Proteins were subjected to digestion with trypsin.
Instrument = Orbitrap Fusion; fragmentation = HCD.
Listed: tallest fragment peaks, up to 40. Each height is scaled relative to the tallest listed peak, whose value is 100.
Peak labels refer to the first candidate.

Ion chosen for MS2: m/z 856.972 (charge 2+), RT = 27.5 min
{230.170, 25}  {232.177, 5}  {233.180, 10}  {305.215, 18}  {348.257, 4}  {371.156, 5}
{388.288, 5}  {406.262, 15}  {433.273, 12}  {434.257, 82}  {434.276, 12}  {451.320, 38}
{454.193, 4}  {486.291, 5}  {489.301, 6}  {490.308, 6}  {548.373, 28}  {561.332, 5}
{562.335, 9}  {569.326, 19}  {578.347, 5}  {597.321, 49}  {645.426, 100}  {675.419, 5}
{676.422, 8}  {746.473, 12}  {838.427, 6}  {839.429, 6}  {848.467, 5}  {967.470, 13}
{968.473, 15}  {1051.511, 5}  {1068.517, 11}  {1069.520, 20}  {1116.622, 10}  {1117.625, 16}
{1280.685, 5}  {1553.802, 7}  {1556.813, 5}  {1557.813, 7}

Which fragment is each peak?
y3 at 645.426, b1 at 434.257, b2 at 597.321, y1 at 451.320, y2 at 548.373, a2 at 569.326, intact tag at 305.215, a1 at 406.262, b6 13C at 968.473, b6 at 967.470, y4 at 746.473, b7 at 1068.517, y8 at 1116.622, b5 13C at 839.429, b5 at 838.427, internal PGSE at 371.156

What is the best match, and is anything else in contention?
1) [TMTpro]-EYPGSETPPK[TMTpro] | 0.99

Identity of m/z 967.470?
m/z 967.470, ion b6, the first 6 residues (EYPGSE), charge 1+.

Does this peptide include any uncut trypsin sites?
The peptide contains none.

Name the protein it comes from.
Glutamate receptor 4 (Gria4, P19493), residues 286 to 295.